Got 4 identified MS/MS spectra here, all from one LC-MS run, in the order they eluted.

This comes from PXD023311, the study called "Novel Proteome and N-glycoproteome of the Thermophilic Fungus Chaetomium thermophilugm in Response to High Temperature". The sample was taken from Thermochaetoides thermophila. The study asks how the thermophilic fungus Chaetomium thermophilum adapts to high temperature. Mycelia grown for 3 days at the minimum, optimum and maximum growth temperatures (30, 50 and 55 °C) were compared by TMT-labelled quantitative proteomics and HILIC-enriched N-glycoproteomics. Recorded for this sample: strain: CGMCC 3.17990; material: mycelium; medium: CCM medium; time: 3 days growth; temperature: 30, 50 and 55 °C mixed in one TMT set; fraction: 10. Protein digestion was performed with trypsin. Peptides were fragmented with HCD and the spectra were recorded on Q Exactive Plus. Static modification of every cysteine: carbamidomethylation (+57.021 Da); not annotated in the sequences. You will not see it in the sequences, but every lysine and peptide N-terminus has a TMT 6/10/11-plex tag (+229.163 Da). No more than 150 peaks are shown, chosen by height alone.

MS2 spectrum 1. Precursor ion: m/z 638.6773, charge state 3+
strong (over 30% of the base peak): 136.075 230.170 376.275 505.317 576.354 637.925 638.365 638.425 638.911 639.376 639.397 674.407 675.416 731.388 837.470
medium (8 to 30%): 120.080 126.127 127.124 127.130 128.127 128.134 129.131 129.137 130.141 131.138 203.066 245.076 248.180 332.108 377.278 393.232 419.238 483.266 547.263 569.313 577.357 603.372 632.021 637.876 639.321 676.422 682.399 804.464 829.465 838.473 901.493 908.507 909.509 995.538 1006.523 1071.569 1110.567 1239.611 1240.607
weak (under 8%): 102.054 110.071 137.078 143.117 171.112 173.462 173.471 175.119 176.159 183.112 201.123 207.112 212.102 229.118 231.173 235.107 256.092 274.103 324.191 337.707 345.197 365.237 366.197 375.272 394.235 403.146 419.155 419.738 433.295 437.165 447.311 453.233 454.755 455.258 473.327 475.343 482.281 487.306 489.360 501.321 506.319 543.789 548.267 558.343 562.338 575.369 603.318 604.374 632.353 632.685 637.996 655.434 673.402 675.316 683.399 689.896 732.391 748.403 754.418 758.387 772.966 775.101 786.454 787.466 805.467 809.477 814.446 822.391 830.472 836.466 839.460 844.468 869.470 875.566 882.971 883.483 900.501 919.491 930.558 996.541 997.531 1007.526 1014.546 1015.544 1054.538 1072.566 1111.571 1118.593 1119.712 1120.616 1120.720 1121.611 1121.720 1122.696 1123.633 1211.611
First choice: YPIAYASN(+0.98)EVAEK 99%
Mass error: -4.6 ppm
Backbone bonds with an ion: 11 of 12
Protein match: Glutathione S-transferase-like protein (CTHT_0066360, G0SGH6)
Protein's organism: Chaetomium thermophilum
Order taken from the database: P2-I3
Marked peaks: 102.054 [immonium E] | 126.127 [tag reporter] | 127.124 [tag reporter] | 127.130 [tag reporter] | 128.127 [tag reporter] | 128.134 [tag reporter] | 129.131 [tag reporter] | 129.137 [tag reporter] | 130.141 [tag reporter] | 131.138 [tag reporter] | 136.075 [immonium Y] | 137.078 [immonium Y isotope] | 143.117 [internal-VA-CO] | 171.112 [internal-VA] | 201.123 [internal-EV-CO] | 203.066 [internal-SN(+0.98)] | 207.112 [internal-AY-CO] | 229.118 [internal-EV] | 230.170 [intact tag] | 231.173 [intact tag isotope] | 235.107 [internal-AY] | 245.076 [internal-N(+0.98)E] | 256.092 [internal-ASN(+0.98)-H2O] | 274.103 [internal-ASN(+0.98)] | 332.108 [internal-SN(+0.98)E] | 365.237 [a1] | 376.275 [y1] | 377.278 [y1 isotope] | 393.232 [b1] | 394.235 [b1 isotope] | 403.146 [internal-ASN(+0.98)E] | 437.165 [internal-YASN(+0.98)] | 487.306 [y2-H2O] | 505.317 [y2] | 506.319 [y2 isotope] | 558.343 [y3-H2O] | 575.369 [a3] | 576.354 [y3] | 577.357 [y3 isotope] | 603.372 [b3] | 604.374 [b3 isotope] | 674.407 [b4] | 675.416 [b4 isotope] | 676.422 [b4 2nd isotope] | 786.454 [y5-H2O] | 804.464 [y5] | 805.467 [y5 isotope] | 809.477 [a5] | 837.470 [b5] | 838.473 [b5 isotope] | 908.507 [b6] | 909.509 [b6 isotope] | 919.491 [y6] | 995.538 [b7] | 996.541 [b7 isotope] | 1006.523 [y7] | 1007.526 [y7 isotope] | 1110.567 [b8] | 1111.571 [b8 isotope] | 1211.611 [a9] | 1239.611 [b9] | 1240.607 [b9 isotope]

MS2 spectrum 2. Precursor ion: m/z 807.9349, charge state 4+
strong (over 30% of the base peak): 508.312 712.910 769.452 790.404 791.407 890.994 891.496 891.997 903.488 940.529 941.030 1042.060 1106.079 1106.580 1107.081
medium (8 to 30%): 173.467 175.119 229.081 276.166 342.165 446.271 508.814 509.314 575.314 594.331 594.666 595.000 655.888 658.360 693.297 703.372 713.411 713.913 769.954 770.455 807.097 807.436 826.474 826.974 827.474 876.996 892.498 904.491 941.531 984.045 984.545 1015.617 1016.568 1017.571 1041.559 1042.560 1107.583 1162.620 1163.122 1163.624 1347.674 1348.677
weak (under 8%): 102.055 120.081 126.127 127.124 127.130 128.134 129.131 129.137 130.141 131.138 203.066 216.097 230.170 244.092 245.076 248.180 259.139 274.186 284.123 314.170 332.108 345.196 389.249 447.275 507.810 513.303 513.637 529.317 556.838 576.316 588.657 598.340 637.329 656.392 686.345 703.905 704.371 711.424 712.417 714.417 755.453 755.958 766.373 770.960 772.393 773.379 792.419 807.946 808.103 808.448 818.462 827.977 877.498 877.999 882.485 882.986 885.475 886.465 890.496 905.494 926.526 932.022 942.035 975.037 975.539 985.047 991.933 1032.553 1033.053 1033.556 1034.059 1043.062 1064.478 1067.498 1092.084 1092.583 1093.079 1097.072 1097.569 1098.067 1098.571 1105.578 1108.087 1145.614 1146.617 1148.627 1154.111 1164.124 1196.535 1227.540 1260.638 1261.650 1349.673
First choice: DLAEKPPTNINEVSDELISQEGLTR isolated at M+2 99%
Backbone bonds with an ion: 22 of 24
Protein match: Imidazole glycerol phosphate synthase hisHF (CTHT_0040360, G0S9Y8)
Protein's organism: Chaetomium thermophilum
Order taken from the database: L2-A3, P7-T8
Marked peaks: 102.055 [immonium E] | 126.127 [tag reporter] | 127.124 [tag reporter] | 127.130 [tag reporter] | 128.134 [tag reporter] | 129.131 [tag reporter] | 129.137 [tag reporter] | 130.141 [tag reporter] | 131.138 [tag reporter] | 175.119 [y1] | 203.066 [internal-SD] | 216.097 [internal-TN] | 230.170 [intact tag] | 244.092 [internal-NE] | 245.076 [internal-DE] | 259.139 [y2-NH3] | 276.166 [y2] | 314.170 [internal-LAE] | 332.108 [internal-SDE] | 345.196 [b1] | 389.249 [y3] | 446.271 [y4] | 447.275 [y4 isotope] | 508.312 [b5 2+] | 508.814 [b5 2+ isotope] | 509.314 [b5 2+ 2nd isotope] | 529.317 [b3] | 556.838 [b6 2+] | 575.314 [y5] | 576.316 [y5 isotope] | 637.329 [internal-PPTNIN] | 655.888 [b8 2+] | 656.392 [b8 2+ isotope] | 658.360 [b4] | 686.345 [y6-NH3] | 703.372 [y6] | 703.905 [b9-H2O 2+] | 704.371 [y6 isotope] | 712.910 [b9 2+] | 713.411 [b9 2+ isotope] | 713.913 [b9 2+ 2nd isotope] | 714.417 [b9 2+ 3rd isotope] | 769.452 [b10 2+] | 769.954 [b10 2+ isotope] | 770.455 [b10 2+ 2nd isotope] | 770.960 [b10 2+ 3rd isotope] | 772.393 [y7-H2O] | 773.379 [y7-NH3] | 790.404 [y7] | 791.407 [y7 isotope] | 807.436 [prec 4+] | 826.474 [b11 2+] | 826.974 [b11 2+ isotope] | 827.474 [b11 2+ 2nd isotope] | 827.977 [b11 2+ 3rd isotope] | 882.485 [b12-NH3 2+] | 882.986 [b12-NH3 2+ isotope] | 885.475 [y8-H2O] | 886.465 [y8-NH3] | 890.994 [b12 2+] | 891.496 [b12 2+ isotope] | 891.997 [b12 2+ 2nd isotope] | 892.498 [b12 2+ 3rd isotope] | 903.488 [y8] | 904.491 [y8 isotope] | 905.494 [y8 2nd isotope] | 932.022 [b13-NH3 2+] | 940.529 [b13 2+] | 941.030 [b13 2+ isotope] | 941.531 [b13 2+ 2nd isotope] | 942.035 [b13 2+ 3rd isotope] | 975.037 [b14-H2O 2+] | 975.539 [b14-NH3 2+] | 984.045 [b14 2+] | 984.545 [b14 2+ isotope] | 985.047 [b14 2+ 2nd isotope] | 1015.617 [b5] | 1016.568 [y9] | 1017.571 [y9 isotope] | 1032.553 [b15-H2O 2+] | 1033.053 [b15-NH3 2+] | 1033.556 [b15-NH3 2+ isotope] | 1034.059 [b15-NH3 2+ 2nd isotope] | 1041.559 [b15 2+] | 1042.060 [b15 2+ isotope] | 1042.560 [b15 2+ 2nd isotope] | 1043.062 [b15 2+ 3rd isotope] | 1097.072 [b16-H2O 2+] | 1097.569 [b16-NH3 2+] | 1098.067 [b16-NH3 2+ isotope] | 1098.571 [b16-NH3 2+ 2nd isotope] | 1106.079 [b16 2+] | 1106.580 [b16 2+ isotope] | 1107.081 [b16 2+ 2nd isotope] | 1107.583 [b16 2+ 3rd isotope] | 1145.614 [y10] | 1146.617 [y10 isotope] | 1154.111 [b17-NH3 2+] | 1162.620 [b17 2+] | 1163.122 [b17 2+ isotope] | 1163.624 [b17 2+ 2nd isotope] | 1164.124 [b17 2+ 3rd isotope] | 1260.638 [y11] | 1261.650 [y11 isotope] | 1347.674 [y12] | 1348.677 [y12 isotope] | 1349.673 [y12 2nd isotope]

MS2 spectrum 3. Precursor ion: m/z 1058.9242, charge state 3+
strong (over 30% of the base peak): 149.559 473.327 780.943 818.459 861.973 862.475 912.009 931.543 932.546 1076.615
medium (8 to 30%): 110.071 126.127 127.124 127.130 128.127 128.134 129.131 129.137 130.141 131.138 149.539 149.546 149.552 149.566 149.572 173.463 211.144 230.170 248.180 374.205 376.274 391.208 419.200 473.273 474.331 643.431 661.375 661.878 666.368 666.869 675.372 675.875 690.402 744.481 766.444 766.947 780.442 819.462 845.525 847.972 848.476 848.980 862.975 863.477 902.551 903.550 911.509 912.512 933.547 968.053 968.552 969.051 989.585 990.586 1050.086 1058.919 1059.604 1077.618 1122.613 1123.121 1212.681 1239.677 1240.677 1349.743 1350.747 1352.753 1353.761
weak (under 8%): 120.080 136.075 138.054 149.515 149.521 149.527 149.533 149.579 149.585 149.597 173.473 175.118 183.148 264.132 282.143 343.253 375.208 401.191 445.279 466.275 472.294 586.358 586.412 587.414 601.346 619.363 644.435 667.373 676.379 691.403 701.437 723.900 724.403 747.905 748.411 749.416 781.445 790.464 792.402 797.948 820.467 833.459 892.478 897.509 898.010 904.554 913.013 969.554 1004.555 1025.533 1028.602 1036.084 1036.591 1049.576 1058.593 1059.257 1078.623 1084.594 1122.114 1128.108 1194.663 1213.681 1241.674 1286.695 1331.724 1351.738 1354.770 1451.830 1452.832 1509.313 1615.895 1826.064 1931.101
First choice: LEFAQLPPSHPLYVLYSSGTTGLPK isolated at M+1 99%
Backbone bonds with an ion: 23 of 24
Protein match: Acetoacetate-CoA ligase-like protein (CTHT_0026510, G0S6K2)
Protein's organism: Chaetomium thermophilum
Order taken from the database: P8-S9
Marked peaks: 110.071 [immonium H] | 120.080 [immonium F] | 126.127 [tag reporter] | 127.124 [tag reporter] | 127.130 [tag reporter] | 128.127 [tag reporter] | 128.134 [tag reporter] | 129.131 [tag reporter] | 129.137 [tag reporter] | 130.141 [tag reporter] | 131.138 [tag reporter] | 136.075 [immonium Y] | 183.148 [internal-LP-CO] | 211.144 [internal-LP] | 230.170 [intact tag] | 264.132 [internal-PPS-H2O] | 282.143 [internal-PPS] | 343.253 [b1] | 374.205 [internal-PLY] | 375.208 [internal-PLY isotope] | 376.274 [y1] | 419.200 [internal-PPSH] | 472.294 [b2] | 473.273 [internal-PLYV] | 473.327 [y2] | 474.331 [y2 isotope] | 586.358 [internal-PLYVL] | 586.412 [y3] | 587.414 [y3 isotope] | 601.346 [b3-H2O] | 619.363 [b3] | 643.431 [y4] | 644.435 [y4 isotope] | 666.368 [b10-H2O 2+] | 666.869 [b10-H2O 2+ isotope] | 667.373 [b10-H2O 2+ 2nd isotope] | 675.372 [b10 2+] | 675.875 [b10 2+ isotope] | 676.379 [b10 2+ 2nd isotope] | 690.402 [b4] | 691.403 [b4 isotope] | 723.900 [b11 2+] | 724.403 [b11 2+ isotope] | 744.481 [y5] | 780.442 [b12 2+] | 780.943 [b12 2+ isotope] | 781.445 [b12 2+ 2nd isotope] | 790.464 [a5] | 818.459 [b5] | 819.462 [b5 isotope] | 820.467 [b5 2nd isotope] | 845.525 [y6] | 861.973 [b13 2+] | 862.475 [b13 2+ isotope] | 862.975 [b13 2+ 2nd isotope] | 863.477 [b13 2+ 3rd isotope] | 902.551 [y7] | 903.550 [a6] | 904.554 [a6 isotope] | 911.509 [b14 2+] | 912.009 [b14 2+ isotope] | 912.512 [b14 2+ 2nd isotope] | 913.013 [b14 2+ 3rd isotope] | 931.543 [b6] | 932.546 [b6 isotope] | 933.547 [b6 2nd isotope] | 968.053 [b15 2+] | 968.552 [b15 2+ isotope] | 969.051 [b15 2+ 2nd isotope] | 969.554 [b15 2+ 3rd isotope] | 989.585 [y8] | 990.586 [y8 isotope] | 1028.602 [b7] | 1049.576 [b16 2+] | 1050.086 [b16 2+ isotope] | 1058.593 [prec 3+] | 1058.919 [prec 3+ isotope] | 1059.257 [prec 3+ 2nd isotope] | 1076.615 [y9] | 1077.618 [y9 isotope] | 1078.623 [y9 2nd isotope] | 1084.594 [b17-NH3 2+] | 1122.114 [y19 2+] | 1122.613 [y19 2+ isotope] | 1123.121 [y19 2+ 2nd isotope] | 1128.108 [b18-NH3 2+] | 1194.663 [b9-H2O] | 1212.681 [b9] | 1213.681 [b9 isotope] | 1239.677 [y10] | 1240.677 [y10 isotope] | 1241.674 [y10 2nd isotope] | 1331.724 [b10-H2O] | 1349.743 [b10] | 1350.747 [b10 isotope] | 1351.738 [b10 2nd isotope] | 1352.753 [y11] | 1353.761 [y11 isotope] | 1354.770 [y11 2nd isotope] | 1451.830 [y12] | 1452.832 [y12 isotope]

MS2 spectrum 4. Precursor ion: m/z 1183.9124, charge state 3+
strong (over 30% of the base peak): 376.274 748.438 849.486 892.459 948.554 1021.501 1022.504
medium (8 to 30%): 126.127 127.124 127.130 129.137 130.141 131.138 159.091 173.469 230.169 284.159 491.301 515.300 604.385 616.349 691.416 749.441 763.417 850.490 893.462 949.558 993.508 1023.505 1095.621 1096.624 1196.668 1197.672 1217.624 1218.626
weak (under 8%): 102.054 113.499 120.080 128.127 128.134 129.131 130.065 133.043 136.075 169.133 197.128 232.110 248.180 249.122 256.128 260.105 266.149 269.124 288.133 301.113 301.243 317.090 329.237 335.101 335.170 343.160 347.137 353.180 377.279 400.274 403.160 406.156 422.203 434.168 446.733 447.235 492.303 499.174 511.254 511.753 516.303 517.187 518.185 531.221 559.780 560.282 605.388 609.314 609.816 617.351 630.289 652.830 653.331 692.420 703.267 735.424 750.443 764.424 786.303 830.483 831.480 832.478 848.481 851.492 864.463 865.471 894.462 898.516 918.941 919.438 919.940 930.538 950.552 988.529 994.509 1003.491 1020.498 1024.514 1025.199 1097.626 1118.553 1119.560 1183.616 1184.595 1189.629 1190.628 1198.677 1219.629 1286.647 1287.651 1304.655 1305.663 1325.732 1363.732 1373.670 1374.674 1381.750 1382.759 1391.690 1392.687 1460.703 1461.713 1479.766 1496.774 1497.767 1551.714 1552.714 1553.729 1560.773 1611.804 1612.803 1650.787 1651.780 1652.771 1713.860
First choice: VADTFEEPVSSCVWTDDGQTFVTGSLDK isolated at M+1 99%
Backbone bonds with an ion: 25 of 27
Protein match: CTLH domain-containing protein (CTHT_0061820, G0SFF1)
Protein's organism: Chaetomium thermophilum
Order taken from the database: W14-T15, G18-Q19
Marked peaks: 102.054 [immonium E] | 120.080 [immonium F] | 126.127 [tag reporter] | 127.124 [tag reporter] | 127.130 [tag reporter] | 128.127 [tag reporter] | 128.134 [tag reporter] | 129.131 [tag reporter] | 129.137 [tag reporter] | 130.141 [tag reporter] | 131.138 [tag reporter] | 133.043 [immonium C(cam)] | 159.091 [immonium W] | 169.133 [internal-PV-CO] | 197.128 [internal-PV] | 230.169 [intact tag] | 232.110 [internal-CV-CO] | 249.122 [internal-TF] | 260.105 [internal-CV] | 266.149 [internal-PVS-H2O] | 284.159 [internal-PVS] | 288.133 [internal-WT] | 301.113 [internal-DGQ] | 301.243 [a1] | 317.090 [internal-SSC-H2O] | 329.237 [b1] | 335.101 [internal-SSC] | 347.137 [internal-SCV] | 376.274 [y1] | 377.279 [y1 isotope] | 400.274 [b2] | 403.160 [internal-WTD] | 434.168 [internal-VSSC] | 491.301 [y2] | 492.303 [y2 isotope] | 515.300 [b3] | 516.303 [b3 isotope] | 518.185 [internal-WTDD] | 531.221 [internal-PVSSC] | 604.385 [y3] | 605.388 [y3 isotope] | 616.349 [b4] | 617.351 [b4 isotope] | 630.289 [internal-PVSSCV] | 691.416 [y4] | 692.420 [y4 isotope] | 735.424 [a5] | 748.438 [y5] | 749.441 [y5 isotope] | 750.443 [y5 2nd isotope] | 763.417 [b5] | 764.424 [b5 isotope] | 831.480 [y6-H2O] | 832.478 [y6-H2O isotope] | 849.486 [y6] | 850.490 [y6 isotope] | 851.492 [y6 2nd isotope] | 864.463 [a6] | 865.471 [a6 isotope] | 892.459 [b6] | 893.462 [b6 isotope] | 894.462 [b6 2nd isotope] | 930.538 [y7-H2O] | 948.554 [y7] | 949.558 [y7 isotope] | 993.508 [a7] | 994.509 [a7 isotope] | 1003.491 [b7-H2O] | 1021.501 [b7] | 1022.504 [b7 isotope] | 1023.505 [b7 2nd isotope] | 1024.514 [b7 3rd isotope] | 1095.621 [y8] | 1096.624 [y8 isotope] | 1097.626 [y8 2nd isotope] | 1118.553 [b8] | 1119.560 [b8 isotope] | 1189.629 [a9] | 1190.628 [a9 isotope] | 1196.668 [y9] | 1197.672 [y9 isotope] | 1198.677 [y9 2nd isotope] | 1217.624 [b9] | 1218.626 [b9 isotope] | 1219.629 [b9 2nd isotope] | 1286.647 [b10-H2O] | 1287.651 [b10-H2O isotope] | 1304.655 [b10] | 1305.663 [b10 isotope] | 1363.732 [y11-H2O] | 1373.670 [b11-H2O] | 1374.674 [b11-H2O isotope] | 1381.750 [y11] | 1382.759 [y11 isotope] | 1391.690 [b11] | 1392.687 [b11 isotope] | 1496.774 [y12] | 1497.767 [y12 isotope] | 1551.714 [b12] | 1552.714 [b12 isotope] | 1553.729 [b12 2nd isotope] | 1611.804 [y13] | 1612.803 [y13 isotope] | 1650.787 [b13] | 1651.780 [b13 isotope] | 1652.771 [b13 2nd isotope]